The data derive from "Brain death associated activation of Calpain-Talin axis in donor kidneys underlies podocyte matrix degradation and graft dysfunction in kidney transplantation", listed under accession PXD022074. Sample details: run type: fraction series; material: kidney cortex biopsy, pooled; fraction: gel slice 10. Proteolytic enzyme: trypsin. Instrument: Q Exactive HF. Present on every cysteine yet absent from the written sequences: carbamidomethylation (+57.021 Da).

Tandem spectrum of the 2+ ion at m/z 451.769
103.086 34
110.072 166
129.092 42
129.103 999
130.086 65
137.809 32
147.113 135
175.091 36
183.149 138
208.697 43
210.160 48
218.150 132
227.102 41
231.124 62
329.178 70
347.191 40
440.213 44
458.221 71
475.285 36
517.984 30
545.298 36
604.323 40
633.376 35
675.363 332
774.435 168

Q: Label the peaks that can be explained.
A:
y1-H2O	129.103
y6	675.363
y7	774.435
y1	147.113
y2	218.150
AEKE internal	458.221
y3-H2O	329.178
y1-NH3	130.086
b2-H2O	210.160
y5	604.323
y3	347.191
y4	475.285

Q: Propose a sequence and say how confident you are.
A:
- KVAEKEAK (99%)

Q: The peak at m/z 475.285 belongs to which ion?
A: Peak m/z 475.285 -> y4: the last 4 residues (KEAK), charge 1+.

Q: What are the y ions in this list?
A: y1, y2, y3, y4, y5, y6 and y7.

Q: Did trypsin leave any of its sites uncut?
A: The enzyme failed to cut after K1 and K5, giving a count of 2.

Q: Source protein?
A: Lysine--tRNA ligase (KARS1, Q15046), residues 32 to 39.